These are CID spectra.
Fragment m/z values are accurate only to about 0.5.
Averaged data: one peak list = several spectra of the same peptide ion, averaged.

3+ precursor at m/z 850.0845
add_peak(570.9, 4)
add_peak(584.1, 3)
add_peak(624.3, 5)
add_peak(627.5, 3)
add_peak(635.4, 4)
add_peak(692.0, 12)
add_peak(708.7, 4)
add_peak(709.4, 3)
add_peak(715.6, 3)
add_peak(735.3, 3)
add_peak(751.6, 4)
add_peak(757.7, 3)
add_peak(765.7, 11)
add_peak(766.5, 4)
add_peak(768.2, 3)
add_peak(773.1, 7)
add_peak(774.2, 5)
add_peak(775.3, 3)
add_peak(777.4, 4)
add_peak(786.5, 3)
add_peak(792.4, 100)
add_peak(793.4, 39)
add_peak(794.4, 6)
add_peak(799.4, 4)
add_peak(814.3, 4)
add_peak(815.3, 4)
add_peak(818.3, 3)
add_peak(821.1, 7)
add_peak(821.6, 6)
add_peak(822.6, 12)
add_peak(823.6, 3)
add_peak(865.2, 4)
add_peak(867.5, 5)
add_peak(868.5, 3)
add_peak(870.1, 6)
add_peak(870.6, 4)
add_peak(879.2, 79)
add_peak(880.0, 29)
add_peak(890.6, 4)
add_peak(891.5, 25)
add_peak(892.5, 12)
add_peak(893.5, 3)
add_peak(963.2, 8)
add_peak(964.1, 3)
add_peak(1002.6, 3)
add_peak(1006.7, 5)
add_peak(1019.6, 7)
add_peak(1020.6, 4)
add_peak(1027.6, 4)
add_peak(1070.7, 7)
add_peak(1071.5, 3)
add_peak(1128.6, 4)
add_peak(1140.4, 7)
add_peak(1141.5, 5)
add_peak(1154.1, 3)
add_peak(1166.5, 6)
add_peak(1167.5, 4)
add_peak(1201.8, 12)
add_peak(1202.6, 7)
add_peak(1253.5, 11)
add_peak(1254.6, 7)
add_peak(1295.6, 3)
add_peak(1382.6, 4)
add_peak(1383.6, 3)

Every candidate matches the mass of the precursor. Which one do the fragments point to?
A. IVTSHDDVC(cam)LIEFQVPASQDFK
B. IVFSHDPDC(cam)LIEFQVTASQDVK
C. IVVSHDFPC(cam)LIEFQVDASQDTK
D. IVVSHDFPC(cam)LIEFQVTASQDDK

Option A, IVTSHDDVC(cam)LIEFQVPASQDFK.

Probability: 99%
Peak assignments:
624.3: y5
792.4: y7
891.5: y8
1019.6: y9
1166.5: y10
1295.6: y11
867.5: b8
1027.6: b9
1140.4: b10
1253.5: b11
1382.6: b12
692.0: b12++
765.7: b13++
879.2: b15++
1201.8: b21++
793.4: y7 iso1
868.5: b8 iso1
892.5: y8 iso1
1020.6: y9 iso1
1141.5: b10 iso1
1167.5: y10 iso1
1254.6: b11 iso1
1383.6: b12 iso1